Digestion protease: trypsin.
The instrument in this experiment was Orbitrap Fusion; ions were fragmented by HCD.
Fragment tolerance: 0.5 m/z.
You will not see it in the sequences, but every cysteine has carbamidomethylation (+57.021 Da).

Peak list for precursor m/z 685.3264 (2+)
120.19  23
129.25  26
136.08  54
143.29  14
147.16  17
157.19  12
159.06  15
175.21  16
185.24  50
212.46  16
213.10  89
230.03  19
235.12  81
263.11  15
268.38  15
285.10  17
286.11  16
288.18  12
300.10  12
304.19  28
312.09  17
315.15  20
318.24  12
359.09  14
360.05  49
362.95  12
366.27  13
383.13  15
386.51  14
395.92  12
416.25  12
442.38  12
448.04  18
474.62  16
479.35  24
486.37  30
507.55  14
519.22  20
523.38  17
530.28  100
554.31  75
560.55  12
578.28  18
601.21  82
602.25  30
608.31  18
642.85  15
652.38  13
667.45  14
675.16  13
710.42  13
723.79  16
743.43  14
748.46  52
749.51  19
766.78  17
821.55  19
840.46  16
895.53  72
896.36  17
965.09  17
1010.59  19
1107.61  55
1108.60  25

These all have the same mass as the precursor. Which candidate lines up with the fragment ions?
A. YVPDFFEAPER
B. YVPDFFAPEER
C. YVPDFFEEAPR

Final answer: B, YVPDFFAPEER. Compare the matched b and y ions: 11 for A, 13 for B and 10 for C.

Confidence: almost certain, 99%
Assigned peaks: 530.28 = y4; 601.21 = y5; 235.12 = a2; 554.31 = y9 2+; 895.53 = y7; 1107.61 = y9; 748.46 = y6; 360.05 = b3; 602.25 = y5 isotope; 304.19 = y2; 1108.60 = y9 isotope; 120.19 = imm. F; 1010.59 = y8; 749.51 = y6 isotope; 896.36 = y7 isotope; 175.21 = y1; 840.46 = b7; 263.11 = b2; 157.19 = y1-H2O; 416.25 = y3-NH3